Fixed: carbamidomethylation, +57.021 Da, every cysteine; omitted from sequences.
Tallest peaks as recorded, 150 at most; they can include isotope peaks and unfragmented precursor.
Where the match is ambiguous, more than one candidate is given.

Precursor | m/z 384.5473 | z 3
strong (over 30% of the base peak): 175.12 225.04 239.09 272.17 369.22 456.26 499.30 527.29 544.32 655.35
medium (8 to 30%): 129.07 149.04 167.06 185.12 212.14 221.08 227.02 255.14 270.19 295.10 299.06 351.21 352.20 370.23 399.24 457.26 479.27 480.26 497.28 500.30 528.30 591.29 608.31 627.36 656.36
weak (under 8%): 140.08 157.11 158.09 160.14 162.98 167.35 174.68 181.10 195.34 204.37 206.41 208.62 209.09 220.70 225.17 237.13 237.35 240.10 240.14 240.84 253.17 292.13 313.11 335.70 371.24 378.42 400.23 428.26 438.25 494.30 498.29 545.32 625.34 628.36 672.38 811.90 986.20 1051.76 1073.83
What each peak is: 456.26 b4 | 369.22 y3 | 527.29 b5 | 175.12 y1 | 499.30 a5 | 272.17 y2 | 655.35 b6 | 399.24 b3 | 497.28 y4 | 627.36 a6 | 255.14 y2-NH3 | 129.07 internal GA | 370.23 y3 isotope | 528.30 b5 isotope | 608.31 y5-NH3 | 480.26 y4-NH3 | 656.36 b6 isotope | 270.19 b2 | 351.21 y3-H2O | 352.20 y3-NH3 | 457.26 b4 isotope | 500.30 a5 isotope | 479.27 y4-H2O | 185.12 y3^2 | 625.34 y5 | 400.23 b3 isotope | 438.25 b4-H2O | 157.11 y1-H2O | 428.26 a4 | 371.24 a3 | 628.36 a6 isotope | 158.09 y1-NH3 | 253.17 b2-NH3 | 498.29 y4 isotope
Assignment: RLEGAQQPPR
ID confidence: very strong, 99%
Mods: none | Formula: C48H82N18O15 | Precursor error: -0.5 ppm | Share of listed intensity explained: 61% | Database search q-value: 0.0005 | Observed mass: 1150.620 Da

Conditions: Protease: trypsin. The instrument used was Orbitrap Fusion.